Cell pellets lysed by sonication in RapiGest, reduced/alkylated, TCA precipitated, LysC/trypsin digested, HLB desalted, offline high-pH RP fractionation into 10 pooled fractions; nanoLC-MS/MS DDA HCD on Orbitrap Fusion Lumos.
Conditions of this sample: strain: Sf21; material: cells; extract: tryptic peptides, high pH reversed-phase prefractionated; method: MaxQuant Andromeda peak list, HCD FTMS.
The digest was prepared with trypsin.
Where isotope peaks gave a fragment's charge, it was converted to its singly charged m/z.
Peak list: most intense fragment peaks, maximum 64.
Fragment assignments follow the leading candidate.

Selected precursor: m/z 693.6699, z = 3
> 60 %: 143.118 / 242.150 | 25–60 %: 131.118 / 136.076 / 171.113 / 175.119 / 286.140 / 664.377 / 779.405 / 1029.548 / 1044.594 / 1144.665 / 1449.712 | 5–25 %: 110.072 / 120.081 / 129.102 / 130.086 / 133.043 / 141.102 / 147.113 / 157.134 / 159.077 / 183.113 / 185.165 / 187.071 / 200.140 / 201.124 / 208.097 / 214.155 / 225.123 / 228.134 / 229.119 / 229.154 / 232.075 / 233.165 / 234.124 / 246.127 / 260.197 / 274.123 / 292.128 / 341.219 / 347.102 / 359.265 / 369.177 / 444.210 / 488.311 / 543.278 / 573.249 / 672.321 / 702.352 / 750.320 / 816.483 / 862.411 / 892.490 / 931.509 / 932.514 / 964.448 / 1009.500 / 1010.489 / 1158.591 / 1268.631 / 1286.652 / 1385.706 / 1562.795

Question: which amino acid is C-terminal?
Arginine, symbol R.

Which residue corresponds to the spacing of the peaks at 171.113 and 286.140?
The peaks are 115.027 apart, matching aspartate (D) with residue mass 115.027.

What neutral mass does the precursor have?
Result 2077.988 Da; calc: (m/z − 1.00728) × 3.

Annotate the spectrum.
175.119,y1
664.377,y5
779.405,y6
892.490,y7
1029.548,y8
1158.591,y9
1286.652,y10
1449.712,y11
1562.795,y12
171.113,b2
286.140,b3
1268.631,y10-H2O
143.118,a2
159.077,internal DA-CO
187.071,internal DA
200.140,internal NI-CO
201.124,internal LD-CO
228.134,internal NI
229.119,internal LD
232.075,internal AC(cam)
246.127,internal C(cam)L-CO
274.123,internal C(cam)L
292.128,internal YQ
347.102,internal DAC(cam)
110.072,imm. H
133.043,imm. C(cam)
136.076,imm. Y

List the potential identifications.
GLDAC(cam)LYQEHIDYNIVR, probability 0.99

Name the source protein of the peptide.
RNA cytidine acetyltransferase (LOC118271275, A0A9R0DR79, Spodoptera frugiperda), residues 321 to 337 (not unique: other genes encoding it, 2).

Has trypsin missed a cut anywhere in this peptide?
Missed cleavages: none.

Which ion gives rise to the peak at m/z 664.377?
m/z 664.377 = y5; the last 5 residues (YNIVR), charge 1+.

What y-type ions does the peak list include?
y1, y5, y6, y7, y8, y9, y10, y11 and y12.